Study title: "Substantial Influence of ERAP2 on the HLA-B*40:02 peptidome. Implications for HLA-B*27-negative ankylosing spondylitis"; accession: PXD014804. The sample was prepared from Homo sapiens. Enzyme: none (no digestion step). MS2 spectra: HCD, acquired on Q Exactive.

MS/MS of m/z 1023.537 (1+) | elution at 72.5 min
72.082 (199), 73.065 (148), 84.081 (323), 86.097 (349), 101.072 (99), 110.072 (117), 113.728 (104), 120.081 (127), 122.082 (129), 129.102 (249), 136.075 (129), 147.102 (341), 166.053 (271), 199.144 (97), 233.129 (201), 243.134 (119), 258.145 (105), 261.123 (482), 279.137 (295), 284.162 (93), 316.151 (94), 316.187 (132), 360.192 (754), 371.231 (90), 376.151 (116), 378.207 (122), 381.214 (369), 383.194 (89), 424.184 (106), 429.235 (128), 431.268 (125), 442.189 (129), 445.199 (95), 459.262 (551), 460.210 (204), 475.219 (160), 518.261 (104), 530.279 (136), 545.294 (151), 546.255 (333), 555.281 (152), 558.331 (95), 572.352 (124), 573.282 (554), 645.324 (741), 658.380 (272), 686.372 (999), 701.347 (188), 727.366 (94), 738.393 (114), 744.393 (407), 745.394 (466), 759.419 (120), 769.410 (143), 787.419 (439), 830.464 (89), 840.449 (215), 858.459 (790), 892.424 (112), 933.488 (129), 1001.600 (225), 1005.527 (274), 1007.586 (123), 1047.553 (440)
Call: KESDIITAF, high
Molecular formula: C46H74N10O16
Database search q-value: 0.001
Observed mass: 1022.530 Da
Order not shown by the fragments: K1-E2, S3-I5
Peaks accounted for:
| m/z | ion |
|---|---|
| 258.145 | b2+ |
| 573.282 | b5+ |
| 686.372 | b6+ |
| 787.419 | b7+ |
| 858.459 | b8+ |
| 442.189 | b4-H2O+ |
| 555.281 | b5-H2O+ |
| 769.410 | b7-H2O+ |
| 840.449 | b8-H2O+ |
| 545.294 | a5+ |
| 658.380 | a6+ |
| 830.464 | a8+ |
| 1005.527 | parent-H2O+ |
| 316.151 | internal SDI |
| 429.235 | internal SDII |
| 84.081 | K-NH3 immonium |
| 86.097 | L/I immonium |
| 120.081 | F immonium |